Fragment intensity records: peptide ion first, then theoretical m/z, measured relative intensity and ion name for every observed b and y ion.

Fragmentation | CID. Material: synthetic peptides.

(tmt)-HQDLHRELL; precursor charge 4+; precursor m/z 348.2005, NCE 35
420.233|999 b8+++
382.539|609 b7+++
305.661|569 b3++
390.740|440 y6++
184.118|140 b1++
512.283|130 y8++
287.491|120 b5+++
339.524|120 b6+++
367.229|120 b1
573.304|100 b7++
341.858|90 y8+++
132.102|80 y1
334.198|70 y5++
248.147|60 b2++
448.253|50 y7++
530.330|50 y4
610.315|40 b3
362.203|20 b4++
245.186|10 y2
508.783|10 b6++
667.389|10 y5

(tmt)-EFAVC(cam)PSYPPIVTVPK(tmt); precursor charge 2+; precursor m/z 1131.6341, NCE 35
1079.703|999 y8
473.328|899 y2
1183.566|809 b8
836.417|669 b5
1426.851|490 y11
676.387|460 b4
577.318|310 b3
1789.940|250 b14
1586.881|190 y12
1020.502|160 b7
506.281|130 b2
673.445|130 y4
772.513|110 y5
1589.823|100 b12
572.397|90 y3
1242.766|80 y9
376.276|70 y1
359.213|60 b1
1490.755|60 b11
1690.871|60 b13
982.650|50 y7
1685.950|50 y13
1329.798|40 y10
540.355|20 y8++
933.470|20 b6
1280.618|20 b9
1756.987|20 y14
1904.055|20 y15
885.597|10 y6

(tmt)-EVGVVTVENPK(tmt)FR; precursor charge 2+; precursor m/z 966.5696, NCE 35
1219.700|999 y8
913.556|867 b7
1318.768|831 y9
515.303|734 b3
890.541|710 y5
614.371|662 b4
776.498|638 y4
713.440|505 b5
1474.858|493 y11
787.467|470 y12++
1042.598|385 b8
879.514|373 b12++
359.213|361 b1
458.281|349 b2
1156.641|337 b9
1019.584|325 y6
1118.652|325 y7
814.487|205 b6
1573.926|205 y12
1758.020|132 b12
737.933|120 y11++
610.353|108 y8++
679.445|96 y3
1417.836|96 y10
510.295|72 y6++
805.980|72 b11++
559.830|48 y7++
1610.952|48 b11
659.888|36 y9++

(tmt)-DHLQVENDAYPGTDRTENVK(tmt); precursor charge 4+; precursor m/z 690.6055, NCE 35
673.367|999 y10++
626.312|525 b9++
590.793|515 b8++
754.899|422 y11++
790.418|268 y12++
904.952|268 y14++
362.203|237 b4++
476.258|237 b6++
449.247|175 y10+++
707.844|175 b10++
847.931|165 y13++
681.331|155 b16+++
411.737|144 b5++
533.280|124 b7++
969.474|113 y15++
646.652|103 y15+++
1019.008|103 y16++
595.340|93 b3
624.841|93 y9++
723.399|93 b4
482.256|82 b2
589.387|82 y3
822.467|72 b5
503.602|62 y11+++
376.276|51 y1
647.648|51 b15+++
760.055|51 y18+++
951.510|51 b6
397.889|41 y8+++
488.293|41 y6++
596.330|41 y8++
679.674|41 y16+++
718.430|41 y4
756.370|41 b11++
565.623|31 y13+++
603.637|31 y14+++
724.345|31 b17+++
345.197|21 b1
795.382|21 b19+++
835.405|21 b13++
1414.680|21 b10
298.174|10 b3++
475.344|10 y2
545.806|10 y7++
722.361|10 y17+++
762.359|10 b18+++
892.918|10 b14++
1251.617|10 b9